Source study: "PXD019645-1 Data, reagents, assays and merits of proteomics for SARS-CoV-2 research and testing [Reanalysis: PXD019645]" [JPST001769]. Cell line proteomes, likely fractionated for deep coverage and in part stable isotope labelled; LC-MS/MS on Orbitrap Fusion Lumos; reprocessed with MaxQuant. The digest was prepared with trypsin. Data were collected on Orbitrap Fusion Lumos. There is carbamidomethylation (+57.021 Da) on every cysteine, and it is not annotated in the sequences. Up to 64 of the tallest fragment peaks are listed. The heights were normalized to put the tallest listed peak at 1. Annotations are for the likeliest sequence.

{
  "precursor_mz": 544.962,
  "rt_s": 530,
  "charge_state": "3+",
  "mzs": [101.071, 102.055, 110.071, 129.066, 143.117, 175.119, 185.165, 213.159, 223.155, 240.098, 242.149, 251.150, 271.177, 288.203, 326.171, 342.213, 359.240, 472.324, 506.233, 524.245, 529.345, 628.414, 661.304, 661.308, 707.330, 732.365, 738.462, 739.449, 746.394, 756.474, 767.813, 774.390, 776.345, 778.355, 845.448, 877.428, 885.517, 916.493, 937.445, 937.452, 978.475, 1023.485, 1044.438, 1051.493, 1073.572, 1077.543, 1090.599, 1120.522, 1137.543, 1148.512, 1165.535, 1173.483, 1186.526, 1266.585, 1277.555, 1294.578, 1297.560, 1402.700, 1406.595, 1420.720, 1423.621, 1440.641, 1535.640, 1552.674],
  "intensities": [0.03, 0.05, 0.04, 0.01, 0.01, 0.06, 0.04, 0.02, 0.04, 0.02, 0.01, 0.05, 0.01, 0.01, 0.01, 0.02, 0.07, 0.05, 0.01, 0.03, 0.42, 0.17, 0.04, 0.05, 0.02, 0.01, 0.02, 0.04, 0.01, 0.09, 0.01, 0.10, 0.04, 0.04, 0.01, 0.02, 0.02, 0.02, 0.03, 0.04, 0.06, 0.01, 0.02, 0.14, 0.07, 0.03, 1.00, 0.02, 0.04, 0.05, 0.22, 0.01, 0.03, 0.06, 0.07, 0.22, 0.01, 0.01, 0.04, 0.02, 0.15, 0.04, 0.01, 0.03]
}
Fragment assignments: 102.06 [imm. E], 110.07 [imm. H], 175.12 [y1], 185.17 [a2], 213.16 [b2], 778.36 [y6], 877.43 [y7], 978.48 [y8], 1077.54 [y9], 1402.70 [y12-H2O], 1420.72 [y12]
ID: VLETLVTVAEEHHR (confidence 0.90)
Modifications: none
Intensity explained: 9%
Backbone bonds with an ion: 6 of 13
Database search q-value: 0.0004
Observed mass: 1631.864 Da
Further peaks fit a co-eluting peptide: RDELFALAR, charge 2, m/z 545.80; its peaks: 359.24 [y3], 732.37 [b6], 845.45 [b7], 916.49 [b8]